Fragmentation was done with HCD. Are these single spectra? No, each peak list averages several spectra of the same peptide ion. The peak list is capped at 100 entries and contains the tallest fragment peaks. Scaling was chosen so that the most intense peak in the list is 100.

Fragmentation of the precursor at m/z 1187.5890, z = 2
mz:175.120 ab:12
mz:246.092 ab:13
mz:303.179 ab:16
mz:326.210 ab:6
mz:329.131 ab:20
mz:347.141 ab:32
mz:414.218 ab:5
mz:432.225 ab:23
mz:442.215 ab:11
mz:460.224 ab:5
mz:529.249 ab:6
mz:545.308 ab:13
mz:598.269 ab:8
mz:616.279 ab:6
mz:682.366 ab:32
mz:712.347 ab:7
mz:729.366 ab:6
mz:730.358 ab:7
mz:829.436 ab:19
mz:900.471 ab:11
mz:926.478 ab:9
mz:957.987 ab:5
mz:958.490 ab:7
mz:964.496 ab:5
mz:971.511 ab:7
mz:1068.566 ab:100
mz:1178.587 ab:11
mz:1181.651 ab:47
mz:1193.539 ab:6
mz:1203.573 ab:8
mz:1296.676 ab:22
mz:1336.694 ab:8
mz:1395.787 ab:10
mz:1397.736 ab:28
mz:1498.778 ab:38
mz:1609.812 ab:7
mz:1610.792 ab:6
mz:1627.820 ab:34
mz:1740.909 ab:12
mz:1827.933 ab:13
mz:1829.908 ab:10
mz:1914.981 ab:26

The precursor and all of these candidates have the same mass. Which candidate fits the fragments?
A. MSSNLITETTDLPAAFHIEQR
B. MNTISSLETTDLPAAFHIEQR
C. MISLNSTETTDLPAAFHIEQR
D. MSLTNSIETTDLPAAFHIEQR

MNTISSLETTDLPAAFHIEQR, labeled B. Totals of matched b and y ions: 16 for A, 22 for B, 16 for C and 18 for D.

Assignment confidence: 99%
Fragment matches:
175.12  y1
303.18  y2
432.23  y3
545.31  y4
682.37  y5
829.44  y6
900.47  y7
971.51  y8
1068.57  y9
1181.65  y10
1296.68  y11
1397.74  y12
1498.78  y13
1627.82  y14
1740.91  y15
1827.93  y16
1914.98  y17
957.99  y17++
246.09  b2
347.14  b3
460.22  b4
1193.54  b11
414.22  y3-H2O
1609.81  y14-H2O
1610.79  y14-NH3
329.13  b3-H2O
442.22  b4-H2O
529.25  b5-H2O
616.28  b6-H2O
729.37  b7-H2O
730.36  b7-NH3
1178.59  prec-H2O++
958.49  y17++ 13C